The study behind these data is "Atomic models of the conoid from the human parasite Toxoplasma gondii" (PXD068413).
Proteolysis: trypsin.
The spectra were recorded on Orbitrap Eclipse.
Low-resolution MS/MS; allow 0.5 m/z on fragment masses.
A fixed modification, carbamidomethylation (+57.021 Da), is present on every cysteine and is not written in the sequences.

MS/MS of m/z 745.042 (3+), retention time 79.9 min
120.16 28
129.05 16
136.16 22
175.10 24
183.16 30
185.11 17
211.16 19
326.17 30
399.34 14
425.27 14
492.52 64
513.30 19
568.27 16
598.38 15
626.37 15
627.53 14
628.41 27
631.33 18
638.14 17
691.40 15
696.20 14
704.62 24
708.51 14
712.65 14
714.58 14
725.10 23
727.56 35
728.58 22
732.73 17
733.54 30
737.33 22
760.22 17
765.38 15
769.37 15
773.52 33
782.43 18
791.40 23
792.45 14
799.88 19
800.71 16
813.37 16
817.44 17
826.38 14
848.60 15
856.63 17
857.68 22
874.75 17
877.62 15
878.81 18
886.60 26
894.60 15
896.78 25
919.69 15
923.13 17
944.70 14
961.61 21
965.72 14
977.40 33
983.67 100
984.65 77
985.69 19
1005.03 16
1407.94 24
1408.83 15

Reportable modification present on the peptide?
Reportable modification: yes; oxidation on M1.

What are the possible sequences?
#1 M(ox)TFSNQTPLDVPLFLNHSR, probability 0.99

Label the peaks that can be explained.
120.16: imm F
175.10: y1
399.34: y3
492.52: y8(2+)
513.30: y4
626.37: y5
704.62: y12(2+)
773.52: y6
826.38: b7
886.60: y7
919.69: y16(2+)
965.72: y8-H2O
977.40: b17-H2O(2+)
983.67: y8
984.65: y8 iso1
1407.94: y12
1408.83: y12 iso1

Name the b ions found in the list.
b7.